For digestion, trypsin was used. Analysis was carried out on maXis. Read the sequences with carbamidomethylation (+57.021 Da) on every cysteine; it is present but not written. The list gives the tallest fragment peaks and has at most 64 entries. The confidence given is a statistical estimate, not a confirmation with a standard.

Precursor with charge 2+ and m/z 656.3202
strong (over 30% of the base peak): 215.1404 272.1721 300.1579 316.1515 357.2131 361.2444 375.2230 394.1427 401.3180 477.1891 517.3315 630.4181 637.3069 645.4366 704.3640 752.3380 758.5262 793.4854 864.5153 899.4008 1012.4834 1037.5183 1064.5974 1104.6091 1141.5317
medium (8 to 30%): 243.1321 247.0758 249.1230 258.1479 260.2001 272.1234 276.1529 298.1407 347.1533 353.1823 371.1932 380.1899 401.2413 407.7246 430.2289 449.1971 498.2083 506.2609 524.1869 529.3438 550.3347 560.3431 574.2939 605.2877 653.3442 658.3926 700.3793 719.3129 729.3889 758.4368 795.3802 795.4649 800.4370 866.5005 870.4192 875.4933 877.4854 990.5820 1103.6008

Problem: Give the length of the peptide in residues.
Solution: Peptide length = 11 residues.

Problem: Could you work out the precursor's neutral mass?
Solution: 1310.626 Da, calculated as (m/z − 1.00728) × 2.

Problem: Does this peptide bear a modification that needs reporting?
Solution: No, none to report.

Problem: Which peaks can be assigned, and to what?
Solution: 276.15 y2, 375.22 y3, 506.26 y4, 637.31 y5, 752.34 y6, 899.40 y7, 1012.48 y8, 1141.53 y9, 300.16 b3, 258.15 y2-H2O, 357.21 y3-H2O, 394.14 internal FDM

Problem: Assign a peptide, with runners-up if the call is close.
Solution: GLELFDMMVEK (almost certain, 99%)

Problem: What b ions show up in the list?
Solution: b3.

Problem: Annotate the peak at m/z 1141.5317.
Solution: At m/z 1141.5317 the ion is y9, which denotes the last 9 residues (ELFDMMVEK), charge 1+.

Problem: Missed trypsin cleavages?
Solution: No missed sites.

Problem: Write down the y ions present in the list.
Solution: y2, y3, y4, y5, y6, y7, y8 and y9.